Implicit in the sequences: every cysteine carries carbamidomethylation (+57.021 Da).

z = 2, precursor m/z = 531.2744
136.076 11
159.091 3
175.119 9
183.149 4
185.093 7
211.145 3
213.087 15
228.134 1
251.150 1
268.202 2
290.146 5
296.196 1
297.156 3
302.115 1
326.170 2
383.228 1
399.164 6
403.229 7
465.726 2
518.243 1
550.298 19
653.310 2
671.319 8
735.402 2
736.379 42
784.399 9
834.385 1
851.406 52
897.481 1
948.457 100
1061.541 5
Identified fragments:
948.457: y7+
851.406: y6+
736.379: y5+
550.298: y4+
213.087: int(PD)
175.119: y1+
403.229: y3+
185.093: int(PD-CO)
399.164: int(PDW)
290.146: y2+
1061.541: p+
183.149: a2+
159.091: imm(W)
211.145: b2+
465.726: y7-H2O++
326.170: b3+
834.385: y6-NH3+
302.115: int(DW)
Top hit: IPDWFLN[+0.9840]R
Match confidence: confident
Close rivals: none close
Modified residues: deamidation on N7; Matched intensity: 86%; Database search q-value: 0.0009; Neutral mass: 1060.534 Da; Order not fixed by the main ion series: none

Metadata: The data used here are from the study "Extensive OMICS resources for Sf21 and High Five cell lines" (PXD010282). Organisms in this study: Spodoptera frugiperda and Trichoplusia ni. Sample conditions: strain: High Five; material: cells; extract: tryptic peptides, high pH reversed-phase prefractionated; method: MaxQuant Andromeda peak list, HCD FTMS. The digestion used trypsin. Fragments with a clear isotope pattern were recalculated as singly charged ions.